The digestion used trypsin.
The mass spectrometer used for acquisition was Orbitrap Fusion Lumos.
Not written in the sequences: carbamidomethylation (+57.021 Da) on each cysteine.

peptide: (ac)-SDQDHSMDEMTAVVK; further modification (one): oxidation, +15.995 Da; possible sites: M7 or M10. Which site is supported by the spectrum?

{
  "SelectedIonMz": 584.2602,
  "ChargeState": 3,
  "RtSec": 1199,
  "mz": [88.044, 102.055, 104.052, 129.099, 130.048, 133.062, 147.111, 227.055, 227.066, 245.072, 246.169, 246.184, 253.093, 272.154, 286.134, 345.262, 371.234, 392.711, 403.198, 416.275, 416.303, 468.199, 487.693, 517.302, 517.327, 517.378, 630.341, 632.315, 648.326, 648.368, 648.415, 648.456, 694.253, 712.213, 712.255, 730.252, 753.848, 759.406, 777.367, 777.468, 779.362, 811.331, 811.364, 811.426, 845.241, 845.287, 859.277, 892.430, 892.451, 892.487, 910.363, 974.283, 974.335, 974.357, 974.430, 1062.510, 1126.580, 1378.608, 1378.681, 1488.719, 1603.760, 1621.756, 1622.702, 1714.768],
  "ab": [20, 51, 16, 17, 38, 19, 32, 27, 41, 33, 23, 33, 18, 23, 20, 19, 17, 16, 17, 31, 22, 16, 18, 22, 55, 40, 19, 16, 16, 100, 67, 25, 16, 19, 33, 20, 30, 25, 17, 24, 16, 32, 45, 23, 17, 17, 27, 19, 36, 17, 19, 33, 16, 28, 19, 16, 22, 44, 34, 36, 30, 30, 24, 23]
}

For y6 at 648.368, b7 at 859.277 and y8 at 892.451, M7 gives a match and placement on M10 gives none. Assigned site M7: (ac)-SDQDHSM(ox)DEMTAVVK.

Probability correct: 0.99
Marked peaks: 102.055 a1, 104.052 Imm-M, 129.099 y1-H2O, 130.048 b1, 147.111 y1, 227.066 b2-H2O, 245.072 b2, 246.184 y2, 253.093 internal-DH, 272.154 internal-TAV, 345.262 y3, 403.198 internal-MTAV, 416.275 y4, 517.327 y5, 630.341 y6-H2O, 648.368 y6, 694.253 b6-H2O, 712.255 b6, 753.848 y13++, 759.406 y7-H2O, 811.331 y14++, 859.277 b7, 892.451 y8, 974.335 b8, 1062.510 y10-CH4SO, 1378.608 y12